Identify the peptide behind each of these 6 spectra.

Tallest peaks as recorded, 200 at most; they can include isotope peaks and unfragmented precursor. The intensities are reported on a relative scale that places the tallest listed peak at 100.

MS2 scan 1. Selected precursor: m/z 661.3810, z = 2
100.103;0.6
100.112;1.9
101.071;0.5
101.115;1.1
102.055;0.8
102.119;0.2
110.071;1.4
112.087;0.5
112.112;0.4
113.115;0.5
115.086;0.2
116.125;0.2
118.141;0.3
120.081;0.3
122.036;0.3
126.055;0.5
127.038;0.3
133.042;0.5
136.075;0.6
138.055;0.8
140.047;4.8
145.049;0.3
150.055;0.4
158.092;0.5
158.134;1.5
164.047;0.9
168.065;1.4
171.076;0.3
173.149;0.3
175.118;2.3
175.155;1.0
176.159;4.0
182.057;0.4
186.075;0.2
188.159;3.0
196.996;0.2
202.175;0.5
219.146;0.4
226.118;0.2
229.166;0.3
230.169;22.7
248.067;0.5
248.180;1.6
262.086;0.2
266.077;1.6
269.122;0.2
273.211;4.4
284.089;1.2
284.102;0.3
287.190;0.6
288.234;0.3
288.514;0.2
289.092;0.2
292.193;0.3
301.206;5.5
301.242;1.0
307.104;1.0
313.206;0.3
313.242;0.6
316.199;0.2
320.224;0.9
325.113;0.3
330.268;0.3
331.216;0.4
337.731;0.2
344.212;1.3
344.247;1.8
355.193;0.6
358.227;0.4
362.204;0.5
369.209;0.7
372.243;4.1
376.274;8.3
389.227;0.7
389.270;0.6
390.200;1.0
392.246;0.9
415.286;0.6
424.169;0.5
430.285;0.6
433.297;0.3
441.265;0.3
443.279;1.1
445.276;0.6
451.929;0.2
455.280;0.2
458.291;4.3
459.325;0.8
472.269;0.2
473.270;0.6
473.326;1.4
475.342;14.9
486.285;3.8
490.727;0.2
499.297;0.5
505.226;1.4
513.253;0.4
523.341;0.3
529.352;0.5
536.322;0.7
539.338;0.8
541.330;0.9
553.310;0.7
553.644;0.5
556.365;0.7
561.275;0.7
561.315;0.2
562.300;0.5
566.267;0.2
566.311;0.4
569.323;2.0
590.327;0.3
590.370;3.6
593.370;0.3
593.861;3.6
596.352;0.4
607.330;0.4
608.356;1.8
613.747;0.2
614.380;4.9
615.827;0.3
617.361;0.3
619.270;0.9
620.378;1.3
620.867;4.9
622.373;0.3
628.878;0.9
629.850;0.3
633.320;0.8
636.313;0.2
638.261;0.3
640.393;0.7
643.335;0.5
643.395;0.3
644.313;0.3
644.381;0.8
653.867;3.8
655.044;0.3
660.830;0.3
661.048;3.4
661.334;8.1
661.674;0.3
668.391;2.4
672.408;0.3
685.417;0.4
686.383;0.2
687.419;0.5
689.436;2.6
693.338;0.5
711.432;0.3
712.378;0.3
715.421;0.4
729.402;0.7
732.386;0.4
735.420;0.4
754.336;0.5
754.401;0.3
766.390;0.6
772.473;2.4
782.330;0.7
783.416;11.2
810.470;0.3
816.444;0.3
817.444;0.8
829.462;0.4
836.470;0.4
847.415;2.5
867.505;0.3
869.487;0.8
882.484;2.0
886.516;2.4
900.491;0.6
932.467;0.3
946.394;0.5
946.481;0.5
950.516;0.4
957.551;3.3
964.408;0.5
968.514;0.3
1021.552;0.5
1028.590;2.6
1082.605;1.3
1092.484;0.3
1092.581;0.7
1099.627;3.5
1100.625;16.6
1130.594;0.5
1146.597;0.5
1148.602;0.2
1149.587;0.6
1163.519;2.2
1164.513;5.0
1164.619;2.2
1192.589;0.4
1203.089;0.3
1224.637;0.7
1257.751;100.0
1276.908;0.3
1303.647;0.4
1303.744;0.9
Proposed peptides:
1. [TMT6plex]-AANM[Oxidation]VDVK[TMT6plex], confident, 99%
Elemental formula: C51[13C]8H102N12[15N]2O17S
Backbone bonds with an ion: 7 of 7
Measured neutral mass: 1320.747 Da
Marked peaks: 230.169 [whole tag] | 273.211 [a1] | 301.206 [b1] | 344.247 [a2] | 372.243 [b2] | 376.274 [y1] | 458.291 [a3] | 475.342 [y2] | 486.285 [b3] | 569.323 [b4-CH4SO] | 590.370 [y3] | 633.320 [b4] | 668.391 [b5-CH4SO] | 672.408 [y4-NH3] | 689.436 [y4] | 732.386 [b5] | 772.473 [y5-CH4SO] | 783.416 [b6-CH4SO] | 836.470 [y5] | 847.415 [b6] | 882.484 [b7-CH4SO] | 886.516 [y6-CH4SO] | 946.481 [b7] | 950.516 [y6] | 957.551 [y7-CH4SO] | 1021.552 [y7]

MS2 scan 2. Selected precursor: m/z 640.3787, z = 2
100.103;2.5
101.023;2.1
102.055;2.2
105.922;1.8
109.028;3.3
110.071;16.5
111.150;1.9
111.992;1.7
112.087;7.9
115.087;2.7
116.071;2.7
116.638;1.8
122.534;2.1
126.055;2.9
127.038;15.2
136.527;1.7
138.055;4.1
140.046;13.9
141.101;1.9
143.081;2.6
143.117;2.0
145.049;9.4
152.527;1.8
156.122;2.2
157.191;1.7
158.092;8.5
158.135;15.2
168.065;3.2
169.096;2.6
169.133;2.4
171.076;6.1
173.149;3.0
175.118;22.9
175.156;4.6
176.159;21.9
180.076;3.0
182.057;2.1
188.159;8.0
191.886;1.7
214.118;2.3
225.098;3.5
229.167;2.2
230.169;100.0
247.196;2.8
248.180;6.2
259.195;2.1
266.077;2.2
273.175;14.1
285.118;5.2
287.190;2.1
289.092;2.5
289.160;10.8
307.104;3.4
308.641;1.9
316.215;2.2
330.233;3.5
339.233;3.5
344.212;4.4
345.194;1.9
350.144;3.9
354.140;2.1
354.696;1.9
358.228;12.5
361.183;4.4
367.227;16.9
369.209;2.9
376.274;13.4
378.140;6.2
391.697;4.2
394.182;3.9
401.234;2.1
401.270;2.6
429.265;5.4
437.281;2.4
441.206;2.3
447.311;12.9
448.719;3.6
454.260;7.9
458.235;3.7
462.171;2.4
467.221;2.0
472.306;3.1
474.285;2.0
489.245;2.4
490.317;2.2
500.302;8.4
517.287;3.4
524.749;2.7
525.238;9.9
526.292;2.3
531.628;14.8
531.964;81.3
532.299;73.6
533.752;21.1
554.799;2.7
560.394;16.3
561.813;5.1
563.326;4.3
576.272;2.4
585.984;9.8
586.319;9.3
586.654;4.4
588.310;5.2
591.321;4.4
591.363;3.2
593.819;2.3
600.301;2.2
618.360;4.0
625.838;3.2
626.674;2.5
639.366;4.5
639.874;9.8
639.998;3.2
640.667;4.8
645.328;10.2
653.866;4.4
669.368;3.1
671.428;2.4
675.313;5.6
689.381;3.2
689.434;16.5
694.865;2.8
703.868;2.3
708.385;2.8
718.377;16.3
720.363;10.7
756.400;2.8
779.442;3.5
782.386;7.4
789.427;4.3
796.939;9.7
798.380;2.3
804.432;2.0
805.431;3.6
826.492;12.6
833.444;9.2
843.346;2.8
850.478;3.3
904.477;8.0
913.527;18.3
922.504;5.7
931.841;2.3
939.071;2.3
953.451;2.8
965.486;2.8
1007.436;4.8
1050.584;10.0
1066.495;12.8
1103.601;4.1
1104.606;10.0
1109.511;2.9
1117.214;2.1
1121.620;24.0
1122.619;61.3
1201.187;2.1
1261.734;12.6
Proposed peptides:
1. [TMT6plex]-HSHELAK[TMT6plex], confident, 99%
Elemental formula: C51[13C]8H96N14[15N]2O15
Backbone bonds with an ion: 6 of 6
Measured neutral mass: 1278.743 Da
Marked peaks: 102.055 [imm. E] | 110.071 [imm. H] | 230.169 [whole tag] | 339.233 [a1] | 367.227 [b1] | 376.274 [y1] | 447.311 [y2] | 454.260 [b2] | 560.394 [y3] | 563.326 [a3] | 591.321 [b3] | 671.428 [y4-H2O] | 689.434 [y4] | 720.363 [b4] | 826.492 [y5] | 833.444 [b5] | 904.477 [b6] | 913.527 [y6]

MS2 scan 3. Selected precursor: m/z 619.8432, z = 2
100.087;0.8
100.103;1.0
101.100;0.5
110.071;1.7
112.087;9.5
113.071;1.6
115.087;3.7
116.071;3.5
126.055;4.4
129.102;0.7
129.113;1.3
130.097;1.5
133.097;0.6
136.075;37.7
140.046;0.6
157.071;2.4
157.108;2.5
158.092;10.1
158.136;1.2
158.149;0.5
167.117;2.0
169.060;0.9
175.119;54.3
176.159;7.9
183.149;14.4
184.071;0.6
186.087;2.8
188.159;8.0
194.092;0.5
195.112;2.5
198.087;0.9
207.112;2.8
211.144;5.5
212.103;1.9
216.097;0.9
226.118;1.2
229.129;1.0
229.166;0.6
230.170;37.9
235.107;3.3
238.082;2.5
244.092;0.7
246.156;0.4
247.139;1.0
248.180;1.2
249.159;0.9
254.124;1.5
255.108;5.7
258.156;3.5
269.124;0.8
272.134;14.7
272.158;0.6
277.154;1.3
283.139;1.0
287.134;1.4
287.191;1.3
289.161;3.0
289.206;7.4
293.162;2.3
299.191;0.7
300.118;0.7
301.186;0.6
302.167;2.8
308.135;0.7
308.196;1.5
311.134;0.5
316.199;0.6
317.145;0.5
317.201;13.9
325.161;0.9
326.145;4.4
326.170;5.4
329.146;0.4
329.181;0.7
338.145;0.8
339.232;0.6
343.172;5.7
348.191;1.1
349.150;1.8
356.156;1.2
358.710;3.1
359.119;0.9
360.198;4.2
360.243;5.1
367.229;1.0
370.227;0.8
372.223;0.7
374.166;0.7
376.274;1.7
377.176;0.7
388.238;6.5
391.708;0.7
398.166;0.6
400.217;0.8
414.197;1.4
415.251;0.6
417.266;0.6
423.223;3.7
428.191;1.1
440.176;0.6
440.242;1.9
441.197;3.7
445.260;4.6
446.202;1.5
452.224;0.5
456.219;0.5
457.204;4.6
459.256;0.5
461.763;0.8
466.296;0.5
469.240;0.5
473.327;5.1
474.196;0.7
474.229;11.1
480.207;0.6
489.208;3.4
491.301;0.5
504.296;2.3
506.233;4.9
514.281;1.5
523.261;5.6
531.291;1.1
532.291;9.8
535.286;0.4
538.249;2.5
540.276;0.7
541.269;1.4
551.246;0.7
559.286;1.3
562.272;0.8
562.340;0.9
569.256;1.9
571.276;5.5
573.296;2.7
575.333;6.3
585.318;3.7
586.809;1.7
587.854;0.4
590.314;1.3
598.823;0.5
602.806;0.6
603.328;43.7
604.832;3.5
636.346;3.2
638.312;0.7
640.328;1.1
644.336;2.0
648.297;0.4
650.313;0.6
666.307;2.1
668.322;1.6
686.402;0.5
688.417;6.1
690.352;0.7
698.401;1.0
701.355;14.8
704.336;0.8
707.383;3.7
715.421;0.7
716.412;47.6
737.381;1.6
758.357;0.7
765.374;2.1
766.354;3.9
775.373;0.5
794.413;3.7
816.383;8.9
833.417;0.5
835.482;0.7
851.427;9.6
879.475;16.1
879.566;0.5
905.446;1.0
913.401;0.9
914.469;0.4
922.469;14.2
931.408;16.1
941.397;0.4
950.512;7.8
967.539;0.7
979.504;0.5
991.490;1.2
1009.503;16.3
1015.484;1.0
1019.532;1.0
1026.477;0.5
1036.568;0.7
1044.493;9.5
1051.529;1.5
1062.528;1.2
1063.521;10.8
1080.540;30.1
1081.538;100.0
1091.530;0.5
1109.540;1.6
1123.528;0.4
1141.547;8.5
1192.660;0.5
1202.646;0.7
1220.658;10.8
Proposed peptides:
1. [TMT6plex]-SAGSAIYANR, probable, 90%
Elemental formula: C50[13C]4H88N15[15N]O17
Backbone bonds with an ion: 9 of 9
Measured neutral mass: 1237.672 Da
Marked peaks: 112.087 [imm. R-NH3] | 129.113 [imm. R] | 136.075 [imm. Y] | 157.108 [y1-H2O] | 158.092 [y1-NH3] | 175.119 [y1] | 186.087 [internal-AN] | 198.087 [internal-AGS-H2O] | 207.112 [internal-YA-CO] | 216.097 [internal-AGS] | 230.170 [whole tag] | 235.107 [internal-YA] | 249.159 [internal-IY-CO] | 272.134 [y2-NH3] | 272.158 [internal-SAI] | 277.154 [internal-IY] | 287.134 [internal-AGSA] | 289.161 [y2] | 289.206 [a1] | 317.201 [b1] | 329.181 [internal-GSAI] | 343.172 [y3-NH3] | 348.191 [internal-AIY] | 349.150 [internal-YAN] | 360.198 [y3] | 360.243 [a2] | 370.227 [b2-H2O] | 388.238 [b2] | 417.266 [a3] | 445.260 [b3] | 504.296 [a4] | 506.233 [y4-NH3] | 514.281 [b4-H2O] | 523.261 [y4] | 532.291 [b4] | 575.333 [a5] | 585.318 [b5-H2O] | 603.328 [b5] | 636.346 [y5] | 688.417 [a6] | 690.352 [y6-NH3] | 698.401 [b6-H2O] | 707.383 [y6] | 716.412 [b6] | 794.413 [y7] | 833.417 [y8-H2O] | 851.427 [y8] | 879.475 [b7] | 905.446 [y9-NH3] | 922.469 [y9] | 950.512 [b8]

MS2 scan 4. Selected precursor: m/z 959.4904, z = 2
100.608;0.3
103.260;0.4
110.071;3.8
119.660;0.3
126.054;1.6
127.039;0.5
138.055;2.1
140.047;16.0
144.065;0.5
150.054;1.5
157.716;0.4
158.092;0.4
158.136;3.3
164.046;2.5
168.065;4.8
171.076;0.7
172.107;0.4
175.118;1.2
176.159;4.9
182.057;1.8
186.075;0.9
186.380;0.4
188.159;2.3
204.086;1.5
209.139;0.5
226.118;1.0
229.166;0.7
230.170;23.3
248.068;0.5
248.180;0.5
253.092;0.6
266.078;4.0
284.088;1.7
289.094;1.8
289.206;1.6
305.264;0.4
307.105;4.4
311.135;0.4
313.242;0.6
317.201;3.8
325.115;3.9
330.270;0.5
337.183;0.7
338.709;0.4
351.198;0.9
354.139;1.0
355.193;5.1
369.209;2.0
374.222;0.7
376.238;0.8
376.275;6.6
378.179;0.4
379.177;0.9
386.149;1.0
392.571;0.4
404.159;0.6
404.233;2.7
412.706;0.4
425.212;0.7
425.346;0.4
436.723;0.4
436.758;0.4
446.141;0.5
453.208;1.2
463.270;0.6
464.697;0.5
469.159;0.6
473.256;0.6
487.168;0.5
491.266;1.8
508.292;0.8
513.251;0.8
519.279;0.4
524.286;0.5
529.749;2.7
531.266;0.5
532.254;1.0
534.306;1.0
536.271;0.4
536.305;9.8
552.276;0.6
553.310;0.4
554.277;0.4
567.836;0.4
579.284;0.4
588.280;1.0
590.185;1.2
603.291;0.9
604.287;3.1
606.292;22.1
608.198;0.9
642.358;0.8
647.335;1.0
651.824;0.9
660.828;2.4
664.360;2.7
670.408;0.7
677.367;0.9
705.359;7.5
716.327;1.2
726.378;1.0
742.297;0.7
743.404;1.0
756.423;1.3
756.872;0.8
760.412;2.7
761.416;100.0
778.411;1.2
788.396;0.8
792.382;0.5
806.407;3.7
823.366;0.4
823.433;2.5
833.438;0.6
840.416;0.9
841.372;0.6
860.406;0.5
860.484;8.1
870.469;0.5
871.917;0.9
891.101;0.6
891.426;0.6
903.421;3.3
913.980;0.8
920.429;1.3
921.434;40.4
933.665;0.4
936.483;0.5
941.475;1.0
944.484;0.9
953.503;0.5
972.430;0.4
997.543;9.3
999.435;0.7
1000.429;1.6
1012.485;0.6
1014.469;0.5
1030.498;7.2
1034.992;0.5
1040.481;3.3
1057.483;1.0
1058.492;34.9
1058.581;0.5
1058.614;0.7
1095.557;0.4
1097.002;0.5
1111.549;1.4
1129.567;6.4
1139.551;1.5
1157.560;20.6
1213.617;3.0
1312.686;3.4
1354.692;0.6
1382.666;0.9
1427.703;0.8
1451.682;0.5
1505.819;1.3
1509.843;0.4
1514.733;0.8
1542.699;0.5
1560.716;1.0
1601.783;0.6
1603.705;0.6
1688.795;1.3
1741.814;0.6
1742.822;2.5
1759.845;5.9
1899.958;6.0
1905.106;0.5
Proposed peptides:
1. [TMT6plex]-SSSDVTDHVPQC[Carbamidomethyl]K[TMT6plex], confident, 99%
Elemental formula: C74[13C]8H134N20[15N]2O28S
Backbone bonds with an ion: 12 of 12
Measured neutral mass: 1916.966 Da
Marked peaks: 110.071 [imm. H] | 226.118 [internal-PQ] | 230.170 [whole tag] | 253.092 [internal-DH] | 289.094 [internal-QC[Carbamidomethyl]] | 289.206 [a1] | 317.201 [b1] | 354.139 [internal-TDH] | 376.238 [a2] | 376.275 [y1] | 386.149 [internal-PQC[Carbamidomethyl]] | 404.233 [b2] | 453.208 [internal-VTDH] | 463.270 [a3] | 473.256 [b3-H2O] | 491.266 [b3] | 519.279 [y2-NH3] | 529.749 [b8++] | 536.305 [y2] | 579.284 [b9++] | 588.280 [b4-H2O] | 606.292 [b4] | 647.335 [y3-NH3] | 664.360 [y3] | 677.367 [a5] | 705.359 [b5] | 743.404 [y4-H2O] | 761.416 [y4] | 778.411 [a6] | 788.396 [b6-H2O] | 792.382 [y12-H2O++] | 806.407 [b6] | 860.484 [y5] | 903.421 [b7-H2O] | 921.434 [b7] | 997.543 [y6] | 1030.498 [a8] | 1040.481 [b8-H2O] | 1058.492 [b8] | 1129.567 [a9] | 1139.551 [b9-H2O] | 1157.560 [b9] | 1213.617 [y8] | 1312.686 [y9] | 1382.666 [b11] | 1427.703 [y10] | 1514.733 [y11] | 1542.699 [b12] | 1601.783 [y12]

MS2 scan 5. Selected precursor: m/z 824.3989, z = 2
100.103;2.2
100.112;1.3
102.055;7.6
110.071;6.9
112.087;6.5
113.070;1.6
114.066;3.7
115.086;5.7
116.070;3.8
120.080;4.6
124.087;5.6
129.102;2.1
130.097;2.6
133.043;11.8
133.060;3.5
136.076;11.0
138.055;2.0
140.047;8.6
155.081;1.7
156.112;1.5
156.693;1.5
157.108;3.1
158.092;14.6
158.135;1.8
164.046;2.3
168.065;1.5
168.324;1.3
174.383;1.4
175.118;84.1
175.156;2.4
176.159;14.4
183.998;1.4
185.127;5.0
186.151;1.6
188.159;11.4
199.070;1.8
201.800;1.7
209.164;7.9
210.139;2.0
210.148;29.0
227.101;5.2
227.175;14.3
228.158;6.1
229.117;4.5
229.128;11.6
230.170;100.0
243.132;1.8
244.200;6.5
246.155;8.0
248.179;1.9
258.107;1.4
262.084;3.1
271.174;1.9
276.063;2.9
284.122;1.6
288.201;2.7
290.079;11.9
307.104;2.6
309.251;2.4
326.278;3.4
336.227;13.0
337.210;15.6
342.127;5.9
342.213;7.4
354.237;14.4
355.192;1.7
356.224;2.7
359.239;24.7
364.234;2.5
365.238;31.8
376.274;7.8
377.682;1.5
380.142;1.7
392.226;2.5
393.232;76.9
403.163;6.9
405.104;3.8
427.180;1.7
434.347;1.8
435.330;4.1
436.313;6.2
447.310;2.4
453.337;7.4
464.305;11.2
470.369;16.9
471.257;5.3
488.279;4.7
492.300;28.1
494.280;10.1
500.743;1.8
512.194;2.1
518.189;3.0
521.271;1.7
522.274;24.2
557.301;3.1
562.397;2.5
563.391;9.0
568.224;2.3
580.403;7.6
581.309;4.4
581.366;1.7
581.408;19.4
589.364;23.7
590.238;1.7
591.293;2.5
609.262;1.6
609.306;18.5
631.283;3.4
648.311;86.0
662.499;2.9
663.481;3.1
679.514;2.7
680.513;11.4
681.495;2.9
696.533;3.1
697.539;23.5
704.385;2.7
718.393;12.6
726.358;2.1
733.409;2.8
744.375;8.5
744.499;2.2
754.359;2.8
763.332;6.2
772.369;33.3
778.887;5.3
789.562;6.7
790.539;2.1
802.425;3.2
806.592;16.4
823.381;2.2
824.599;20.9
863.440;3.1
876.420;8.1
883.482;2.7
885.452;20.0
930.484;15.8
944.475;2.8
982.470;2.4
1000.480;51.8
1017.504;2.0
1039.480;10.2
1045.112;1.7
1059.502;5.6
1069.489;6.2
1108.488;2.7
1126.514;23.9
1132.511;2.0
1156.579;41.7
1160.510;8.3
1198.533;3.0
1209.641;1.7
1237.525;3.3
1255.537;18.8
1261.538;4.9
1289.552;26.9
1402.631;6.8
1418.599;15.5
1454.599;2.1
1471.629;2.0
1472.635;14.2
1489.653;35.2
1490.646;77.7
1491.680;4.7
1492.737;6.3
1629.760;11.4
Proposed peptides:
1. [TMT6plex]-YESYLDC[Carbamidomethyl]ELAR, confident, 99%
Elemental formula: C69[13C]4H111N16[15N]O24S
Backbone bonds with an ion: 10 of 10
Measured neutral mass: 1646.783 Da
Marked peaks: 102.055 [imm. E] | 112.087 [imm. R-NH3] | 133.043 [imm. C(cam)] | 136.076 [imm. Y] | 157.108 [y1-H2O] | 158.092 [y1-NH3] | 175.118 [y1] | 185.127 [internal-LA] | 229.117 [internal-LD] | 229.128 [y2-NH3] | 230.170 [whole tag] | 243.132 [internal-EL] | 246.155 [y2] | 262.084 [internal-C[Carbamidomethyl]E-CO] | 276.063 [internal-DC[Carbamidomethyl]] | 290.079 [internal-C[Carbamidomethyl]E] | 342.213 [y3-NH3] | 359.239 [y3] | 365.238 [a1] | 380.142 [internal-ESY] | 393.232 [b1] | 403.163 [internal-C[Carbamidomethyl]EL] | 405.104 [internal-DC[Carbamidomethyl]E] | 471.257 [y4-NH3] | 488.279 [y4] | 494.280 [a2] | 518.189 [internal-LDC[Carbamidomethyl]E] | 522.274 [b2] | 581.309 [a3] | 591.293 [b3-H2O] | 609.306 [b3] | 631.283 [y5-NH3] | 648.311 [y5] | 744.375 [a4] | 754.359 [b4-H2O] | 763.332 [y6] | 772.369 [b4] | 876.420 [y7] | 885.452 [b5] | 982.470 [b6-H2O] | 1000.480 [b6] | 1039.480 [y8] | 1126.514 [y9] | 1132.511 [a7] | 1160.510 [b7] | 1289.552 [b8] | 1402.631 [b9]

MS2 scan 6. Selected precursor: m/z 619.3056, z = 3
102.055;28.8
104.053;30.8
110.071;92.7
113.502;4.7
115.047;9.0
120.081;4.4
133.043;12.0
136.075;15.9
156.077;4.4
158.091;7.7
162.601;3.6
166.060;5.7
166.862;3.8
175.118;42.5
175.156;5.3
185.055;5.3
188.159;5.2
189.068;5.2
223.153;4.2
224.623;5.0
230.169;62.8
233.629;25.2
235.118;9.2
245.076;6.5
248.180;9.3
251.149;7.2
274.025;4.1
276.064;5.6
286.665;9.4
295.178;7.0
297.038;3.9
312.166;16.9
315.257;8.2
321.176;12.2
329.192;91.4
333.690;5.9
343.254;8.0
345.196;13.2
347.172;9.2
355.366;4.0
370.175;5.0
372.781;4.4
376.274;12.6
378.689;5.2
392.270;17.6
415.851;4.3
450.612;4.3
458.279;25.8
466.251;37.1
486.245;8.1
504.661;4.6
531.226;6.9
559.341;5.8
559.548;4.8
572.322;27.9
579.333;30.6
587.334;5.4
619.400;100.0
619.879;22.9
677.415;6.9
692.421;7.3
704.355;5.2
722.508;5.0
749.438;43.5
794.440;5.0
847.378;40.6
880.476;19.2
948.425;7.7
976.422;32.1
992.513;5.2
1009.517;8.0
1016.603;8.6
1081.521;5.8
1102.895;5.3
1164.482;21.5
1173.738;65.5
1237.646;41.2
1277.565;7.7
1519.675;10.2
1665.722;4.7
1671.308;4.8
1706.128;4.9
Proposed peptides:
1. [TMT6plex]-DLNC[Carbamidomethyl]DEMGLIHPGR, confident, 99%
Elemental formula: C74[13C]4H127N22[15N]O25S2
Backbone bonds with an ion: 11 of 13
Measured neutral mass: 1854.895 Da
Marked peaks: 102.055 [imm. E] | 104.053 [imm. M] | 110.071 [imm. H] | 133.043 [imm. C(cam)] | 158.091 [y1-NH3] | 175.118 [y1] | 189.068 [internal-MG] | 223.153 [internal-IH-CO] | 230.169 [whole tag] | 233.629 [y4++] | 235.118 [internal-HP] | 245.076 [internal-DE] | 251.149 [internal-IH] | 276.064 [internal-C[Carbamidomethyl]D] | 312.166 [y3-NH3] | 329.192 [y3] | 345.196 [b1] | 458.279 [b2] | 466.251 [y4] | 572.322 [b3] | 579.333 [y5] | 692.421 [y6] | 749.438 [y7] | 847.378 [b5] | 880.476 [y8] | 948.425 [a6] | 976.422 [b6] | 1009.517 [y9] | 1164.482 [b8] | 1277.565 [b9]

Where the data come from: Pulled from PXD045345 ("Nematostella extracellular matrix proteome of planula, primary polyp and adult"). The material is from Nematostella vectensis. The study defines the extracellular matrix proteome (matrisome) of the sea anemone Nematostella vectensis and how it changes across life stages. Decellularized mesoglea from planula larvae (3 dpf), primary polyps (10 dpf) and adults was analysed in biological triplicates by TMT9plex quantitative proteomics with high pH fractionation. Protease for the digest: trypsin. Measurements were performed with Q Exactive as the instrument.